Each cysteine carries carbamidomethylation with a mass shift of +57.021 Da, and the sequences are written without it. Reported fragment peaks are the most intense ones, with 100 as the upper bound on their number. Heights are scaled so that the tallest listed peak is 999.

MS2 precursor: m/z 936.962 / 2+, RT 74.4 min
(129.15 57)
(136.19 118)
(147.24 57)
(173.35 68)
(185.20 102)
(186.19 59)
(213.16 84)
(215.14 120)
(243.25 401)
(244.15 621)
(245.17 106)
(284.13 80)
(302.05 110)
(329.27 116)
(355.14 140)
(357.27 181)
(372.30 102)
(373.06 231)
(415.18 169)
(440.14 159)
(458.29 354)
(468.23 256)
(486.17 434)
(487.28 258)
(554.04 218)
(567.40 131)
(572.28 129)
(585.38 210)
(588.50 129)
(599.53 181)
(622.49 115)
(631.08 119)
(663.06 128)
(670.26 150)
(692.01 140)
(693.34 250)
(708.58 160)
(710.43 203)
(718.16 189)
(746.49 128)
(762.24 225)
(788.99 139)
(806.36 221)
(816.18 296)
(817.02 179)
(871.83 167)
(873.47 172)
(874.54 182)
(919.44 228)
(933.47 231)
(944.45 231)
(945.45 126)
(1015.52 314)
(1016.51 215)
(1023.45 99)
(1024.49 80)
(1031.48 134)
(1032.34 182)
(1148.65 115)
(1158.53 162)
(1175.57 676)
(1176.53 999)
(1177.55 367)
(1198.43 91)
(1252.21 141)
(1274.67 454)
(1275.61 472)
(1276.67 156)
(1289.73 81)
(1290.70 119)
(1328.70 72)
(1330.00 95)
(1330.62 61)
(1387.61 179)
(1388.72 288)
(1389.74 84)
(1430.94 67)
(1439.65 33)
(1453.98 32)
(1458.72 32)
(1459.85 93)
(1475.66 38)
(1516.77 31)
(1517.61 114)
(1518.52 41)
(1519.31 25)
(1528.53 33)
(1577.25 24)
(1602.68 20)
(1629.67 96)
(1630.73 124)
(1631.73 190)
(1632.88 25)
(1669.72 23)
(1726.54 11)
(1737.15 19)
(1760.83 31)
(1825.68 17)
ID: IEGDAIVCAAYSHELPK (confidence 0.99)
Theoretical neutral mass: 1871.9087 Da
Explained intensity: 40%
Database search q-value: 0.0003
Protein match: Large ribosomal subunit protein uL18 (rpl5a, Q7ZUI0)
Species: Danio rerio
Explained peaks: 129.15 -> y1-H2O, 136.19 -> immonium Y, 147.24 -> y1, 215.14 -> a2, 243.25 -> b2, 244.15 -> y2, 357.27 -> y3, 415.18 -> b4, 458.29 -> a5, 468.23 -> b5-H2O, 486.17 -> b5 or y4, 588.50 -> y10^2, 693.34 -> y6-NH3, 710.43 -> y6, 816.18 -> y15^2, 873.47 -> y7, 944.45 -> y8, 945.45 -> y8 isotope, 1015.52 -> y9, 1016.51 -> y9 isotope, 1158.53 -> y10-NH3, 1175.57 -> y10, 1274.67 -> y11, 1387.61 -> b13 or y12, 1458.72 -> y13, 1516.77 -> b14, 1629.67 -> b15, 1630.73 -> y15

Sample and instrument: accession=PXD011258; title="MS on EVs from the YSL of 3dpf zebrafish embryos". Taxonomy: Danio rerio. Experimental condition: material: extracellular vesicles. For digestion, trypsin was used. Which instrument and fragmentation? LTQ Orbitrap and HCD. Fragment masses are of low resolution, good to about 0.5 m/z.